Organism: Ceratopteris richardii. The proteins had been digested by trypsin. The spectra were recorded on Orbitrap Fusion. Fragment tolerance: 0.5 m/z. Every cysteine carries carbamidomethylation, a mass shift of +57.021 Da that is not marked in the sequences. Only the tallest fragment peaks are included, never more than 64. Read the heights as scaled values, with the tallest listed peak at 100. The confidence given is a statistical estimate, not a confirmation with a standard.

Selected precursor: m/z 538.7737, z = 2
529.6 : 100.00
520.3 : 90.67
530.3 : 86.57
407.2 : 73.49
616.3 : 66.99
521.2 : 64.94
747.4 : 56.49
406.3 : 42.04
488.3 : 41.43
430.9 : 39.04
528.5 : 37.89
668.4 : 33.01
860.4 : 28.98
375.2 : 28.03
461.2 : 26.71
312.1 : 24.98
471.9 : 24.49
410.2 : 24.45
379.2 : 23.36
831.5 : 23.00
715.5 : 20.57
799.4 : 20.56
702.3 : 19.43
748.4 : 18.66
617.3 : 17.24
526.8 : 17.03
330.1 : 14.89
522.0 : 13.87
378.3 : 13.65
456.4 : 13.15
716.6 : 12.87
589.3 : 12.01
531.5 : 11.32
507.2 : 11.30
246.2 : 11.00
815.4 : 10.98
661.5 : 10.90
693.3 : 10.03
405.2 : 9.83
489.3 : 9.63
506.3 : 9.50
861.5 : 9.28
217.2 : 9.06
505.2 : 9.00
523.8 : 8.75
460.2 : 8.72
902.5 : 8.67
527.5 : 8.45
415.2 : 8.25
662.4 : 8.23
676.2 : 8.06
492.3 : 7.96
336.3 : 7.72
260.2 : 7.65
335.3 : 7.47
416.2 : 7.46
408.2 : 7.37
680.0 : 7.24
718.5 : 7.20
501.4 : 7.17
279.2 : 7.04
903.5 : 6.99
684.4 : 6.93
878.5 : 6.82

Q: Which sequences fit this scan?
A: DTLMQLEAR
Chance of being right: 99%

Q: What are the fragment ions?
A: 217.2 = b2, 246.2 = y2, 312.1 = b3-H2O, 330.1 = b3, 375.2 = y3, 430.9 = y7(2+), 461.2 = b4, 488.3 = y4, 489.3 = y4 iso1, 529.6 = precursor-H2O(2+), 589.3 = b5, 616.3 = y5, 617.3 = y5 iso1, 684.4 = b6-H2O, 702.3 = b6, 747.4 = y6, 748.4 = y6 iso1, 831.5 = b7, 860.4 = y7, 861.5 = y7 iso1, 902.5 = b8

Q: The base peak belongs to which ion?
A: The peak at m/z 529.6 is the ion precursor-H2O(2+), which here means the whole peptide after loss of water.

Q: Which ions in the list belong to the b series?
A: b2, b3, b4, b5, b6, b7 and b8.

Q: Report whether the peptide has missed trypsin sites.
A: Zero missed sites.

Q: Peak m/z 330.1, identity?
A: The annotation at m/z 330.1 is b3, which stands for the first 3 residues (DTL), charge 1+.